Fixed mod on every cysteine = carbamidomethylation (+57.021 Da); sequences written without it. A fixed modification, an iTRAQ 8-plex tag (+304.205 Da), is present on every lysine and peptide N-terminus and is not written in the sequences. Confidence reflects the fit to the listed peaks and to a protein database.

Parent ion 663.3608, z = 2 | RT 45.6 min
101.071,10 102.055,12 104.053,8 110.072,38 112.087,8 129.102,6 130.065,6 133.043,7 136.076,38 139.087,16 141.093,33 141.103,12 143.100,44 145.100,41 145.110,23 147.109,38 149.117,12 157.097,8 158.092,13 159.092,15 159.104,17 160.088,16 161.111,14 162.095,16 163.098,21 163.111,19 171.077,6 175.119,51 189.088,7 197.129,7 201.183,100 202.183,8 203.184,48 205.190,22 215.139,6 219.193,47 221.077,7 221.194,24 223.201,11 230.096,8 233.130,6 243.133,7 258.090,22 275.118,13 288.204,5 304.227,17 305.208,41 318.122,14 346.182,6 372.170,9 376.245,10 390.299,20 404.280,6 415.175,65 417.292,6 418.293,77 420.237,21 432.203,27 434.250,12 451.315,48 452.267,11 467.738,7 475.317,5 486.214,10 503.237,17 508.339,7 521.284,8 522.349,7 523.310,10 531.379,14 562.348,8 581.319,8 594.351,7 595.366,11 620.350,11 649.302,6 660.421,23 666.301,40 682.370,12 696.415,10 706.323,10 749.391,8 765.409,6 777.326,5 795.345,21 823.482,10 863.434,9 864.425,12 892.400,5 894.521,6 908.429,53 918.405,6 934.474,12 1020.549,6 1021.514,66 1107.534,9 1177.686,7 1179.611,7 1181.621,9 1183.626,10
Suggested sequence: ILEYAPCR 0.99
Precursor error: -3.4 ppm; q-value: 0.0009; Species: Homo sapiens; Neutral mass: 1324.707 Da; Order not fixed by the main ion series: P6-C7
Labelled peaks: 418.293 b1, 415.175 y3-17, 908.429 y7, 175.119 y1, 666.301 y5, 136.076 immonium Y, 432.203 y3, 660.421 b3, 795.345 y6, 390.299 a1, 503.237 y4, 318.122 y2-17, 531.379 b2, 158.092 y1-17, 102.055 immonium E, 823.482 b4, 486.214 y4-17, 112.087 immonium R-17, 133.043 immonium C(cam), 894.521 b5, 777.326 y6-18

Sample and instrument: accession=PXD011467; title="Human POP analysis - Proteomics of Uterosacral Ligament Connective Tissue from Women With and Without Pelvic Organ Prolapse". Taxon: Homo sapiens. Experimental condition: material: uterosacral ligament connective tissue. Protease used: trypsin. Instrument used: Q Exactive.